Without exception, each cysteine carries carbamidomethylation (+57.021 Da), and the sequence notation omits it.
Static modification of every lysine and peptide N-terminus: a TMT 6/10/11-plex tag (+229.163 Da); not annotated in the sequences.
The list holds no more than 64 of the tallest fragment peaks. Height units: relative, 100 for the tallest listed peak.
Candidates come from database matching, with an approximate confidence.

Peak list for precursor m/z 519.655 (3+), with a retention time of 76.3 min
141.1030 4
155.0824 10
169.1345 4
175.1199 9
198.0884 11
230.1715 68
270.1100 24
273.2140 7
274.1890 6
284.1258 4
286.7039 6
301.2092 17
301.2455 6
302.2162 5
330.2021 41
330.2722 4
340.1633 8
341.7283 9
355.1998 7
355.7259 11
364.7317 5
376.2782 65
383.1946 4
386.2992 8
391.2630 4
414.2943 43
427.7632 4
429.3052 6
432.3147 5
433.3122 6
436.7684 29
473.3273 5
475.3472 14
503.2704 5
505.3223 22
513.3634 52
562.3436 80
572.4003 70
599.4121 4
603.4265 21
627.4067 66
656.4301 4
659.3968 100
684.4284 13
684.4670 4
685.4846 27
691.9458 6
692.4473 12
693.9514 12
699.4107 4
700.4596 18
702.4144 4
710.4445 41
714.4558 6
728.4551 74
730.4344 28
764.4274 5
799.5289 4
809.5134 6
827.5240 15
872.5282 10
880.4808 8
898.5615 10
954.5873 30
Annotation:
y(1) +K: 376.28
y(2) +E: 505.32
y(3) +G: 562.34
y(4) +P: 659.40
y(4)(2+): 330.20
y(5) +A: 730.43
b(1) +A: 301.21
b(2) +I: 414.29
b(3) +V: 513.36
b(4) +N: 627.41
b(5) +T: 728.46
b(6) +V: 827.52
b(7) +A: 898.56
b(5)-H2O: 710.44
b(6)-H2O: 809.51
a(1): 273.21
a(2): 386.30
a(4): 599.41
a(5): 700.46
a(6): 799.53
int(PG): 155.08
int(PGE): 284.13
tag ion: 230.17
Sequences that fit:
* AIVNTVAPGEK: firm
PTMs: only the fixed ones | Elemental formula: C64[13C]8H123N15[15N]2O20 | Share of listed intensity explained: 64% | Bonds covered: 10 of 10 | Species: Desulfitobacterium hafniense | Neutral mass: 1555.943 Da | Cleavage: one end was not made by the enzyme

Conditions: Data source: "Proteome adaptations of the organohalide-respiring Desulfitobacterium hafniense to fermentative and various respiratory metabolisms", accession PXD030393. Origin (species): Desulfitobacterium hafniense DCB-2. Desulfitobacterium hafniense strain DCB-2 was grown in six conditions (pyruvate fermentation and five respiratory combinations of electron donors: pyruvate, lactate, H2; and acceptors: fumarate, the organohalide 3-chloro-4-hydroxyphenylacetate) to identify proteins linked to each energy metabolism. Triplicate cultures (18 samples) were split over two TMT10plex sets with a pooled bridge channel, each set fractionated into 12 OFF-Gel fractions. Conditions of this sample: strain: DCB-2; material: cells; extract: OFF-Gel peptide fraction; fraction: 07. The proteins underwent trypsin digestion. These are HCD spectra acquired on Orbitrap Fusion Lumos.